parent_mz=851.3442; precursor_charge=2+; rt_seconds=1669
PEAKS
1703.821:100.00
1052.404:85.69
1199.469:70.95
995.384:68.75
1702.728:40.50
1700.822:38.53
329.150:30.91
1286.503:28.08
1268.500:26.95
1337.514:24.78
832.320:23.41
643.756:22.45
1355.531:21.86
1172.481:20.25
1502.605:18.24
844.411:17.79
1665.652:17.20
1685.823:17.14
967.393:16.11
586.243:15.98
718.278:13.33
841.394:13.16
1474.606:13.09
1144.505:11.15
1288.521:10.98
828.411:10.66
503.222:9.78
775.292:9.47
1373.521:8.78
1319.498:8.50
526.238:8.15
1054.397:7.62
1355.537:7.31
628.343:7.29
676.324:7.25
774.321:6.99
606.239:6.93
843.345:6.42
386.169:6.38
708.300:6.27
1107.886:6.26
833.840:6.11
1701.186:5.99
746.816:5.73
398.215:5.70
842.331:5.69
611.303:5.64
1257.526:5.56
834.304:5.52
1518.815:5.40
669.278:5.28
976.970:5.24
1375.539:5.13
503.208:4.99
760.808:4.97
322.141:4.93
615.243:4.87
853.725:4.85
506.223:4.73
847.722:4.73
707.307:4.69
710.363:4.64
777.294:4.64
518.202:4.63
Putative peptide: [Carbamidomethyl]-RPSC[Carbamidomethyl]C[Carbamidomethyl]GGYGFSSFY
Probability correct: 50%
Alternatives: -
Observed mass: 1700.674 Da
Matched peaks: 322.141 is int FSS, 329.150 is y2, 398.215 is b3, 503.208 is y4, 643.756 is b11++, 707.307 is y6, 718.278 is b5, 760.808 is b13++, 775.292 is b6, 832.320 is b7, 842.331 is parent-H2O++, 967.393 is a8, 995.384 is b8, 1052.404 is b9, 1199.469 is b10, 1268.500 is b11-H2O, 1286.503 is b11, 1355.531 is b12-H2O, 1373.521 is b12, 1502.605 is b13-H2O

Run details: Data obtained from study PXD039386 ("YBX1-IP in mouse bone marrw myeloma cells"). The specimen is from Mus musculus. Proteins interacting with YBX1 were immunoprecipitated from total lysate of mouse bone marrow myeloma cells using a YBX1 antibody and identified by mass spectrometry. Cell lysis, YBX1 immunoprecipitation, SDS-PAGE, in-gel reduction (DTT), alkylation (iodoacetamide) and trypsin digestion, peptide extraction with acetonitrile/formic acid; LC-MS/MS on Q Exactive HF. Conditions of this sample: material: bone marrow myeloma cells; treatment: immunoprecipitation with anti-YBX1 antibody; extract: YBX1 immunoprecipitate, in-gel trypsin digest. enzyme=trypsin. Setup: Q Exactive HF, CID.